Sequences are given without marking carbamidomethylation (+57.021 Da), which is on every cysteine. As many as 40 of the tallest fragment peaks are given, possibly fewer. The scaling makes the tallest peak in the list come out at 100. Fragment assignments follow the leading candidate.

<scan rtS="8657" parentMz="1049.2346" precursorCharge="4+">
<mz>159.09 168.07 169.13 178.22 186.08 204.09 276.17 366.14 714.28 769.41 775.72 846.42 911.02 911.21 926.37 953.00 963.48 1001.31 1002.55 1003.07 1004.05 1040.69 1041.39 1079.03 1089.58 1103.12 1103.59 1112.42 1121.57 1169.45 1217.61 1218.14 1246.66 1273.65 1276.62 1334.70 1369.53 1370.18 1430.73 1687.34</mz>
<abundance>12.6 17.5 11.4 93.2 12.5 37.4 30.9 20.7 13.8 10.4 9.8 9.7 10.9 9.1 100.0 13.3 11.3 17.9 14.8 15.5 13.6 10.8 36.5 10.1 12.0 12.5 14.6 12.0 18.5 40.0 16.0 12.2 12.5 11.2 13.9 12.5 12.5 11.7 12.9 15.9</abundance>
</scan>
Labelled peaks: b2 (276.17) | y5 (714.28) | y7 (926.37) | b17 2+ (953.00) | b18 2+ (1002.55) | y8 (1041.39) | y9 (1112.42) | b10 (1121.57) | y10 (1169.45) | y12 (1369.53)
First choice: KFPSGTFEQVSQLVKEVVSLTEACCAEGADPDCYDTR - high
Modified residues: only the fixed ones
Monoisotopic mass: 4192.9028 Da
Bonds covered: 10 of 36
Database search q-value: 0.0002
From protein: Vitamin D-binding protein (GC, F6WR51)
Location: 67-103
Taxon: Macaca mulatta
Measured neutral mass: 4192.909 Da

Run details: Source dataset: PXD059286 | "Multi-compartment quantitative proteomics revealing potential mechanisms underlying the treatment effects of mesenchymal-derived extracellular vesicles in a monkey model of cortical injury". Species of origin: Macaca mulatta. Aged female rhesus monkeys received a cortical injury to the hand area of primary motor cortex and were given intravenous vehicle (PBS) or mesenchymal stromal cell-derived extracellular vesicles; brain tissue, CSF and plasma proteomes were profiled over time. These runs are depleted plasma collected 14 days after injury, before the second infusion, from six monkeys. Sample details: material: depleted plasma; health: cortical injury of primary motor cortex; time: 14 days after injury (before second infusion). Enzymatic digestion was performed using trypsin. MS/MS on Orbitrap Fusion Lumos, fragmentation by HCD.